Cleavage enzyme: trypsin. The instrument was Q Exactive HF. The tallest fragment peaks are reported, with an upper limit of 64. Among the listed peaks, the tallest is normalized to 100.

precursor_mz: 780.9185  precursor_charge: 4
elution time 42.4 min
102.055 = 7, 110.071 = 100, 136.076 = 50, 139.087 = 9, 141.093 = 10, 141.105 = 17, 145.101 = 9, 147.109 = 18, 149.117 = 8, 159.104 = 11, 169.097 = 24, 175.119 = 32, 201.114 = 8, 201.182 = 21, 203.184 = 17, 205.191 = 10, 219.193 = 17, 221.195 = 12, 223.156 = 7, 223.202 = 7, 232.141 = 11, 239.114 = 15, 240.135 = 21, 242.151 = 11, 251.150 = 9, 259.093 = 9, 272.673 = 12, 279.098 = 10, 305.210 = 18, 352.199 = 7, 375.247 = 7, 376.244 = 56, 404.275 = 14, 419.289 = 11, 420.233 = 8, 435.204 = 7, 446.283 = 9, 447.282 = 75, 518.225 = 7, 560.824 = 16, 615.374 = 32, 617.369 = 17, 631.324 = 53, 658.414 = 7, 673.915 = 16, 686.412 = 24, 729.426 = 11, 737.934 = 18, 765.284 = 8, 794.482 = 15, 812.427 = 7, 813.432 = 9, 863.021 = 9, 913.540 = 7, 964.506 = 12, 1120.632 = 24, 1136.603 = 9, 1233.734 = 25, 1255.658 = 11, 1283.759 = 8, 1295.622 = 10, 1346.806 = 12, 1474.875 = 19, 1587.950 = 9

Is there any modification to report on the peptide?
Yes, it carries an iTRAQ 8-plex tag on the N-terminus and an iTRAQ 8-plex tag on K18.

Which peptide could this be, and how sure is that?
[+304.2054]-AAPAAYDESDTHLQILGK[+304.2054]PVMER (prob. 99%)

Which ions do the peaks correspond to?
175.119 y1 +R, 435.204 y3 +ME, 631.324 y5 +PV, 1120.632 y7 +GK[+304.2054], 560.824 y7²⁺, 1233.734 y8 +L, 617.369 y8²⁺, 1346.806 y9 +I, 673.915 y9²⁺, 1474.875 y10 +Q, 737.934 y10²⁺, 1587.950 y11 +L, 794.482 y11²⁺, 863.021 y12²⁺ +H, 913.540 y13²⁺ +T, 1136.603 y17²⁺, 812.427 y18³⁺ +Y, 376.244 b1 +[+304.2054]-A, 447.282 b2 +A, 615.374 b4 +PA, 686.412 b5 +A, 964.506 b7 +YD, 1295.622 b10 +ESD, 729.426 y10-NH3²⁺, 419.289 a2, 169.097 AP internal, 223.156 HL-CO internal, 239.114 TH internal, 240.135 APA internal, 242.151 LQ internal, 251.150 HL internal, 279.098 YD internal, 352.199 THL internal, 518.225 PAAYD internal, 102.055 E immonium, 110.071 H immonium, 136.076 Y immonium

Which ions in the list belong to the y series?
y1, y3, y5, y7, y8, y9, y10, y11, y12, y13, y17 and y18.

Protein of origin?
Guanidinoacetate N-methyltransferase (GAMT, A0A452E1U9), residues 22 to 44.

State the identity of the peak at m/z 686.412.
The signal at m/z 686.412 is annotated b5: the first 5 residues (AAPAA), charge 1+.

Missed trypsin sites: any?
The peptide contains none.